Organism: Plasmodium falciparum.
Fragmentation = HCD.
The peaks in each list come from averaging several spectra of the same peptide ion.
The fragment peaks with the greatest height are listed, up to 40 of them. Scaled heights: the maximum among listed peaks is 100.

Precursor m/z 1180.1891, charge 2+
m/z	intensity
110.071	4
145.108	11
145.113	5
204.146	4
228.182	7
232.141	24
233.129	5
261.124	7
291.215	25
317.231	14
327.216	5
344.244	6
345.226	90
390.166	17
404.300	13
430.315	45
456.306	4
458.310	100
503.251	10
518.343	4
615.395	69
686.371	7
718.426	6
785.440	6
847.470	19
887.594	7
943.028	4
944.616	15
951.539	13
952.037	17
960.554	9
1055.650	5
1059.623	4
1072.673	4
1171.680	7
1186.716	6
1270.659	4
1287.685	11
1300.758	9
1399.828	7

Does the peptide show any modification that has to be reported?
Yes, the peptide has an iTRAQ 4-plex tag on the N-terminus, an iTRAQ 4-plex tag on K13 and an iTRAQ 4-plex tag on K17.

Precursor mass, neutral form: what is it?
The expression (m/z − 1.00728) × 2 evaluates to 2358.364 Da.

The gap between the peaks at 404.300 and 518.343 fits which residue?
A difference of 114.043 is observed; it matches asparagine (N), residue mass 114.043.

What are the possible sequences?
[iTRAQ4plex]-SLLPYEIVNNQGK[iTRAQ4plex]PNIK[iTRAQ4plex]
Probability correct: 0.99

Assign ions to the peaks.
y1 = 291.22 | y2 = 404.30 | y3 = 518.34 | y4 = 615.40 | y5 = 887.59 | y6 = 944.62 | y7 = 1072.67 | y8 = 1186.72 | y9 = 1300.76 | y10 = 1399.83 | y14^2 = 951.54 | b1 = 232.14 | b2 = 345.23 | b3 = 458.31 | b5 = 718.43 | b6 = 847.47 | b7 = 960.55 | b8 = 1059.62 | y7-17 = 1055.65 | y14-17^2 = 943.03 | b2-18 = 327.22 | a1 = 204.15 | a2 = 317.23 | a3 = 430.32 | parent-17^2 = 1171.68 | internal PY-28 = 233.13 | internal PY = 261.12 | internal PYE = 390.17 | internal LPYE = 503.25 | tag ion = 145.11 | y14^2 iso1 = 952.04